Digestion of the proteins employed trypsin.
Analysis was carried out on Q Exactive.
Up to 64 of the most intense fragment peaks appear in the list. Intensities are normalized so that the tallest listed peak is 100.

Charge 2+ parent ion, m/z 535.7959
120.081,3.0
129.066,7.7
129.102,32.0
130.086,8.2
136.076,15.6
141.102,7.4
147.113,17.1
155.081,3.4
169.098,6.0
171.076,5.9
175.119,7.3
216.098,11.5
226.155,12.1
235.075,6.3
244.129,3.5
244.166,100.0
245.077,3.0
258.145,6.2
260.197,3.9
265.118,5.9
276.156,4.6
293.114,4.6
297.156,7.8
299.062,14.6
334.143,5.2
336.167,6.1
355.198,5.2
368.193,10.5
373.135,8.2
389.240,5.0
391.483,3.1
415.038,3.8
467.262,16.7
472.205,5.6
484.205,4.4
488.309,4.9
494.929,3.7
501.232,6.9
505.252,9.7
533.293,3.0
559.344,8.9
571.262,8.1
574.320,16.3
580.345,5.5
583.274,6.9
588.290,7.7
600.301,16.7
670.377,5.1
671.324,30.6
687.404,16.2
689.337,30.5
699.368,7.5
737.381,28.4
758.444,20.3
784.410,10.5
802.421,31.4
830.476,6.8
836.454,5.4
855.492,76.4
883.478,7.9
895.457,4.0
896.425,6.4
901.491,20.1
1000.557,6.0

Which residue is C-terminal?
Lysine (K).

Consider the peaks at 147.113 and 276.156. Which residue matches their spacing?
A difference of 129.043 is observed; it matches glutamate (E), residue mass 129.043.

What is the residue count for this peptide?
10 amino acid residues.

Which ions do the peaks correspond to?
147.113 is y_1 +K, 276.156 is y_2 +E, 389.240 is y_3 +I, 488.309 is y_4 +V, 559.344 is y_5 +A, 687.404 is y_6 +Q, 758.444 is y_7 +A, 855.492 is y_8 +P, 216.098 is b_2 +TN, 129.102 is y_1-H2O, 130.086 is y_1-NH3, 258.145 is y_2-H2O, 670.377 is y_6-NH3, 297.156 is PAQ internal, 368.193 is PAQA internal, 467.262 is PAQAV internal, 580.345 is PAQAVI internal

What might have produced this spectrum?
- TNPAQAVIEK | 99%
Apparently also in the isolation window: M(ox)SVYGEQLK [z=2] - 235.075 is b_2, 260.197 is y_2, 334.143 is b_3, 574.320 is y_5, 737.381 is y_6, 836.454 is y_7